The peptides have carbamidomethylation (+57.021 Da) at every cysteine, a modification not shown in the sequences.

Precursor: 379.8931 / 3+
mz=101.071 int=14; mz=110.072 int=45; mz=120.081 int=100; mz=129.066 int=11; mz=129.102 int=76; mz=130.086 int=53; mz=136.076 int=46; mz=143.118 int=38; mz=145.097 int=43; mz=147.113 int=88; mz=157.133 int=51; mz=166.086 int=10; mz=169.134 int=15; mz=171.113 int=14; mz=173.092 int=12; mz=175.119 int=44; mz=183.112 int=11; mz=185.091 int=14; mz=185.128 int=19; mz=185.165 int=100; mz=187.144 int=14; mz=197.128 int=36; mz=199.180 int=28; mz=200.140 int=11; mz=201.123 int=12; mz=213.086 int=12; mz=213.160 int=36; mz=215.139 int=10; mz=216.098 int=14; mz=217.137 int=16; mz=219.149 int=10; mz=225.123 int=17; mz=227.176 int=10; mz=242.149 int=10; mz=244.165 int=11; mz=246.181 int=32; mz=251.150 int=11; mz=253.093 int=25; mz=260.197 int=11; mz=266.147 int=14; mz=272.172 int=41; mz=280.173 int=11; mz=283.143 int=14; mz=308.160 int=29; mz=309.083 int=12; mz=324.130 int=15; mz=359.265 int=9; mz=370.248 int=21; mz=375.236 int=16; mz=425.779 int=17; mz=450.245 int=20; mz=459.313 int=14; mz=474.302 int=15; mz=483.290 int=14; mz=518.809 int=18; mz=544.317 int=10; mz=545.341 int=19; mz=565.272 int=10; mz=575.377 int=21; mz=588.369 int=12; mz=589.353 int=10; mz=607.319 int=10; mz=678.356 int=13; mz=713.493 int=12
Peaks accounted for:
m/z 147.113: y1
m/z 129.102: y1-H2O
m/z 130.086: y1-NH3
m/z 110.072: immonium H
m/z 145.097: a2
m/z 246.181: y2
m/z 518.809: y9++
m/z 425.779: y7++
m/z 324.130: internal-ADH
m/z 101.071: immonium Q
m/z 483.290: y8++
m/z 713.493: y6
m/z 173.092: b2
m/z 359.265: y3
Assignment: TADHLQILVK
Chance of being right: 0.99
Modifications: none
Elemental formula: C51H88N14O15
Monoisotopic mass: 1136.6554 Da
Precursor mass error: +1.9 ppm
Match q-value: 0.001
Neutral mass: 1136.657 Da
Residues the ladder does not order: L5-I7

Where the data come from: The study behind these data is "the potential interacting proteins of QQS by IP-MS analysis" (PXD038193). Sample organism: Arabidopsis thaliana. Experimental condition: material: anthers; time: flower stage 12-15; genotype: QQS overexpression (35S:QQS-Flag); extract: anti-FLAG immunoprecipitation. Protein cleavage by trypsin. These are HCD spectra acquired on LTQ.